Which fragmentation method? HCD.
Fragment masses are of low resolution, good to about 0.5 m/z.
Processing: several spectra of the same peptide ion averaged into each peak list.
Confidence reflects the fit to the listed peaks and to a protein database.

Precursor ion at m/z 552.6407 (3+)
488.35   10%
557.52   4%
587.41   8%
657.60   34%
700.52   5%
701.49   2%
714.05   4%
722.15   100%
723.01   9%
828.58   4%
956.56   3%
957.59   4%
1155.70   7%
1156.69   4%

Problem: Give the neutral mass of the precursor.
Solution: Applying (m/z − 1.00728) × 3 yields 1654.900 Da.

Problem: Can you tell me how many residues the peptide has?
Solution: A total of 14 residues.

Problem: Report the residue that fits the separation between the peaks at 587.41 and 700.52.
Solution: The difference is 113.11, which corresponds to leucine or isoleucine (L/I), residue mass 113.08.

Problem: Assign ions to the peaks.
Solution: 488.35 (y4), 587.41 (y5 +V), 700.52 (y6 +L), 957.59 (y8 +EQ), 557.52 (y9(2+) +R), 657.60 (y11(2+) +SL), 722.15 (y12(2+) +E), 956.56 (b8), 701.49 (y6 isotope)

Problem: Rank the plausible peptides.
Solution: NVESLREQLVAEIR
Posterior probability: 0.99
Also possible: none found

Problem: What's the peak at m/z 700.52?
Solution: The signal at m/z 700.52 is annotated y6: the last 6 residues (LVAEIR), charge 1+.

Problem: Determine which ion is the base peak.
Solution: The ion y12(2+) gives the peak at m/z 722.15; it corresponds to the last 12 residues (ESLREQLVAEIR), charge 2+.

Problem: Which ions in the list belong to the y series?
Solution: y4, y5, y6, y8, y9, y11 and y12.

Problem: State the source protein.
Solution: Anamorsin homolog (B6TB21), residues 61 to 74.